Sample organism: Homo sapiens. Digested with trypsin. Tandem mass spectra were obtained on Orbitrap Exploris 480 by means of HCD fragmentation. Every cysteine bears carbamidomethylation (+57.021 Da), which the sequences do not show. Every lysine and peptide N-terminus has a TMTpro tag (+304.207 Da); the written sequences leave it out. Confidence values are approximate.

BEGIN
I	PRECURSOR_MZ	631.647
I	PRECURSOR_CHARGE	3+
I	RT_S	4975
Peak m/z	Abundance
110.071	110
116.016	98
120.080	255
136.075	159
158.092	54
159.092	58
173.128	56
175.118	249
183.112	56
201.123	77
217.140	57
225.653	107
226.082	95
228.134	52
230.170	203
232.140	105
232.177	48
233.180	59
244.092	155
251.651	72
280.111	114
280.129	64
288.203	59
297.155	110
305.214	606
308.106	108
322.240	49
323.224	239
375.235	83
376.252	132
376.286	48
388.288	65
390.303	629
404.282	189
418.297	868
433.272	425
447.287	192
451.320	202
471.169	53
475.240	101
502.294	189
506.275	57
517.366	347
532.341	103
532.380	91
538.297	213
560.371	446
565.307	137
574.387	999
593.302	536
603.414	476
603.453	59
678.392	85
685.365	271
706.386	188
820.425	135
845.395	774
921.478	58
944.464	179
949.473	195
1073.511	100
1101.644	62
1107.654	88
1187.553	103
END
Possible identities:
- QCLNEVCFYSLR (confidence 0.99)
Modified residues: only the fixed ones
Elemental formula: C76[13C]7H130N20[15N]2O24S2
Calculated mass: 1891.9245 Da
Bond coverage: 11 of 11
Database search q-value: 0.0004
Protein: Microfibrillar-associated protein 2 (MFAP2, P55001)
Location: 116-127
Species: Homo sapiens
Neutral mass: 1891.919 Da
Order not fixed by the main ion series: none
Annotated peaks: 175.12: y1, 288.20: y2, 375.24: y3, 538.30: y4, 685.37: y5, 845.40: y6, 944.46: y7, 1073.51: y8, 1187.55: y9, 433.27: b1, 593.30: b2, 706.39: b3, 820.43: b4, 949.47: b5, 158.09: y1-NH3, 565.31: a2, 678.39: a3, 921.48: a5, 471.17: CFY internal, 120.08: immonium F, 136.08: immonium Y, 305.21: whole tag